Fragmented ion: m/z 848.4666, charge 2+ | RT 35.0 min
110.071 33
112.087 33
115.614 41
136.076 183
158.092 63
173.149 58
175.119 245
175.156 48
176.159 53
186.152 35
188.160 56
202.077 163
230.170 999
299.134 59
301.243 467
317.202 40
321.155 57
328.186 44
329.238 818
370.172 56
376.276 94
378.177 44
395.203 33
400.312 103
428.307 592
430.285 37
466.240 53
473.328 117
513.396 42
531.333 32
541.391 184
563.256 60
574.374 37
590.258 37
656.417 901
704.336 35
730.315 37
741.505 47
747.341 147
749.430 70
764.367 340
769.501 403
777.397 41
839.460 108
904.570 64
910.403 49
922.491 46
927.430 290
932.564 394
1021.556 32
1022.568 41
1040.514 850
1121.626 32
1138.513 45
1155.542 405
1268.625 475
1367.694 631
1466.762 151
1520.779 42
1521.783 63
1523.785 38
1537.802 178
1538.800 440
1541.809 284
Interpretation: [TMT6plex]-VVIDIYPSNAGYR
Confidence: almost certain
Mods: a TMT 6/10/11-plex tag on the N-terminus | Calculated monoisotopic mass: 1694.9195 Da | Precursor error: -0.5 ppm | Matched intensity: 80% | Backbone bonds with an ion: 9 of 12 | Stretches of unproven order: P7-N9, G11-Y12
Marked peaks: imm(R-NH3) (112.087); imm(Y) (136.076); y1-NH3 (158.092); y1 (175.119); cleaved tag (230.170); int PSN (299.134); a1 (301.243); y2-NH3 (321.155); int VID (328.186); b1 (329.238); int PSNA (370.172); y3-NH3 (378.177); y3 (395.203); a2 (400.312); b2 (428.307); y4 (466.240); a3 (513.396); b3 (541.391); y5-NH3 (563.256); int PSNAGY (590.258); b4 (656.417); a5 (741.505); y7-NH3 (747.341); y7 (764.367); b5 (769.501); p-H2O++ (839.460); a6 (904.570); y8-NH3 (910.403); y8 (927.430); b6 (932.564); y9 (1040.514); y10-NH3 (1138.513); y10 (1155.542); y11 (1268.625); y12 (1367.694)

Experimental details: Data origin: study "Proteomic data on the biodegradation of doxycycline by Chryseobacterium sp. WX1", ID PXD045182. The sample material stems from Chryseobacterium sp. P567. Digestion: trypsin. Recorded with HCD fragmentation (instrument: Orbitrap Exploris 480).